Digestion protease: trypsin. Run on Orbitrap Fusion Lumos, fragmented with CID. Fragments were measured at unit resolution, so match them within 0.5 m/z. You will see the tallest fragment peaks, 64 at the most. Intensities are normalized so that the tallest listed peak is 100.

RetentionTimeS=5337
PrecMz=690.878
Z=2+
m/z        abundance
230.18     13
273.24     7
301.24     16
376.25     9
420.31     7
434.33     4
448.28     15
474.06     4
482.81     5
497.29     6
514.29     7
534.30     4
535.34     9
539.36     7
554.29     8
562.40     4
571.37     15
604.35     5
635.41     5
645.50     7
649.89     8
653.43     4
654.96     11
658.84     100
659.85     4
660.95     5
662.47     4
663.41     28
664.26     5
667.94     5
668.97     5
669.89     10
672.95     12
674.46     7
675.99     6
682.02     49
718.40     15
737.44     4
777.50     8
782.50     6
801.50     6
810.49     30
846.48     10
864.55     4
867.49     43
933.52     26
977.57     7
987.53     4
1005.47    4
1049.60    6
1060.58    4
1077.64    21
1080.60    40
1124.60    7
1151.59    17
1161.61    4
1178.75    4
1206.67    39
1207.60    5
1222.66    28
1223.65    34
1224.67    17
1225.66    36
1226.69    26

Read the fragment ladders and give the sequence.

Precursor neutral mass is 1379.741 Da (m/z 690.878, charge state 2+).

y ladder, read from the C-terminal end, beginning with water plus a proton (19.018):
y? 514.29: +495.27 = an unread stretch
y? 571.37: +57.08 = G
y? 718.40: +147.03 = F
y? 846.48: +128.08 = Q
y? 933.52: +87.04 = S
y? 1080.60: +147.08 = F
MH+ minus the last y ion: 300.15 = A with the terminal +229.16

Start at 1.007 (a proton) and follow the b series from the N-terminus:
b1 301.24: +300.23 = A with the terminal +229.16
b2 448.28: +147.04 = F
b3 535.34: +87.06 = S
b4 663.41: +128.07 = Q
b5 810.49: +147.08 = F
b6 867.49: +57.00 = G
b8 1077.64: +210.15 = a mass that would fit L/I + P
b9 1206.67: +129.03 = E
Difference between MH+ less water and the last b ion: 156.07 = R

What the steps support is [TMT6plex]-AFSQFG{210.15}ER; they leave the rest open.

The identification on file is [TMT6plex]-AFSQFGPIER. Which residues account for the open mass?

210.15 = PI (calculated 210.137)
Total: 1379.740 Da calculated, 1379.741 Da from the precursor.

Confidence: 99%
Fragment annotation:
a1: 273.24
b1: 301.24
a2: 420.31
b2: 448.28
y4-NH3: 497.29
y4: 514.29
b3: 535.34
y5-NH3: 554.29
y5: 571.37
a4: 635.41
b4-H2O: 645.50
b4: 663.41
b4 13C: 664.26
prec-H2O^2: 682.02
y6: 718.40
a5: 782.50
b5: 810.49
y7: 846.48
b6: 867.49
y8: 933.52
a8: 1049.60
b8-NH3: 1060.58
b8: 1077.64
y9: 1080.60
a9: 1178.75
b9: 1206.67
b9 13C: 1207.60